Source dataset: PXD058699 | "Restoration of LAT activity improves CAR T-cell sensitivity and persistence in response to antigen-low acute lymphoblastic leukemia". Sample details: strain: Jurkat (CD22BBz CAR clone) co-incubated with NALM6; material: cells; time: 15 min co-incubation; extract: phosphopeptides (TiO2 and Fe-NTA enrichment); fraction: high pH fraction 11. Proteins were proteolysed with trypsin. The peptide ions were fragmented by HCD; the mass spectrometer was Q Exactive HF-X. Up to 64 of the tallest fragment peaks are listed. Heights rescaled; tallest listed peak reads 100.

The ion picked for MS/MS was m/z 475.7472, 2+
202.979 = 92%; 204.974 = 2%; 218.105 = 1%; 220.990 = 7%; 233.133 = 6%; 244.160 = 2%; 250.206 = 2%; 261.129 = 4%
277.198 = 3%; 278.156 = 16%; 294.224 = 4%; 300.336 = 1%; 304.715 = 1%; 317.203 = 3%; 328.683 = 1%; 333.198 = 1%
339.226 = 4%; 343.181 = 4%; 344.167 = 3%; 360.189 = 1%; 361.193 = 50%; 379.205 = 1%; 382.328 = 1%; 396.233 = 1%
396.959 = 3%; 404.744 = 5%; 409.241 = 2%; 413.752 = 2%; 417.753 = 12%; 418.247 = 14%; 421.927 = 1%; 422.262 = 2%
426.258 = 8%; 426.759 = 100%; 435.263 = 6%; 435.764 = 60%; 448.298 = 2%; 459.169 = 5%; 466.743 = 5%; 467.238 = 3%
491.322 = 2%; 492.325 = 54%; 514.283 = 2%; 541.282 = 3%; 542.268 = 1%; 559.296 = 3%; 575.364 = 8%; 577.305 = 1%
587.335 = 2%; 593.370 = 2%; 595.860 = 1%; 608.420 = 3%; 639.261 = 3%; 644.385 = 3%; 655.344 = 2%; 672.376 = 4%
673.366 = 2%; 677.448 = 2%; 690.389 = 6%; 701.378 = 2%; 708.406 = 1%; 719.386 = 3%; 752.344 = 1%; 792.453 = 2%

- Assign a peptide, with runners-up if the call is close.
  R[Label:13C(6)]DT[Phospho]PTLR[Label:13C(6)] (prob. 99%)

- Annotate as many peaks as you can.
  b(2)-NH3 at 261.13 | y(2)-NH3 at 277.20 | b(2) at 278.16 | y(2) at 294.22 | b(3)-H3PO4 at 361.19 | p-H3PO4(2+) at 426.76 | b(3) at 459.17 | p-H2O(2+) at 466.74 | p-NH3(2+) at 467.24 | y(4) at 492.33 | b(5)-H3PO4 at 559.30 | y(5)-H3PO4 at 575.36 | b(5)-H2O at 639.26 | b(6)-H3PO4 at 672.38 | y(6)-H3PO4 at 690.39 | b(6)-H2O at 752.34

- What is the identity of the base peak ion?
  m/z 426.759 is labelled p-H3PO4(2+), which refers to the whole peptide after loss of phosphoric acid.

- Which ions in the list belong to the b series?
  b2 and b3.

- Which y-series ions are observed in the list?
  y2 and y4.

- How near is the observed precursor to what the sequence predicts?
  With a calculated m/z of 475.7465, the error comes to +1.4 ppm.